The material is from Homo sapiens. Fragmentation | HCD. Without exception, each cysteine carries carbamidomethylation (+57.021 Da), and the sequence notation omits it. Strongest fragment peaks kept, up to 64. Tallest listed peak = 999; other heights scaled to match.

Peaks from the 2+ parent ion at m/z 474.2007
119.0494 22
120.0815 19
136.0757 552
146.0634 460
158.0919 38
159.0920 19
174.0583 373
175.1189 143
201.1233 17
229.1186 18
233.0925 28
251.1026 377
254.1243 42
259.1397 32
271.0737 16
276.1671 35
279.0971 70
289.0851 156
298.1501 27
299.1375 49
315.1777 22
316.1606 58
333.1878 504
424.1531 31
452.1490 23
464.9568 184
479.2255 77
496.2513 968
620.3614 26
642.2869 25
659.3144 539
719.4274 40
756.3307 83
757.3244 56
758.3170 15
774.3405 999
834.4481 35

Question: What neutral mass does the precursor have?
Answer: The calculation (m/z − 1.00728) × 2 returns 946.387 Da.

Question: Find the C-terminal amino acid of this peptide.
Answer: Arginine, symbol R.

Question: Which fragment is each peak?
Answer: 175.1189 y_1; 276.1671 y_2; 333.1878 y_3; 496.2513 y_4; 659.3144 y_5; 774.3405 y_6; 174.0583 b_1; 289.0851 b_2; 452.1490 b_3; 158.0919 y_1-NH3; 259.1397 y_2-NH3; 315.1777 y_3-H2O; 316.1606 y_3-NH3; 479.2255 y_4-NH3; 642.2869 y_5-NH3; 756.3307 y_6-H2O; 271.0737 b_2-H2O; 146.0634 a_1; 424.1531 a_3; 251.1026 int DY-CO; 279.0971 int DY; 136.0757 imm(Y)

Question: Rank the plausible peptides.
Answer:
  [Acetyl]-MDYYGTR: 99%

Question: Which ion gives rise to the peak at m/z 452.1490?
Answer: The ion b_3 accounts for m/z 452.1490: the first 3 residues (MDY), charge 1+.

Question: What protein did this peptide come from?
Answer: Protein SEC13 homolog (SEC13, P55735), residues 21 to 27.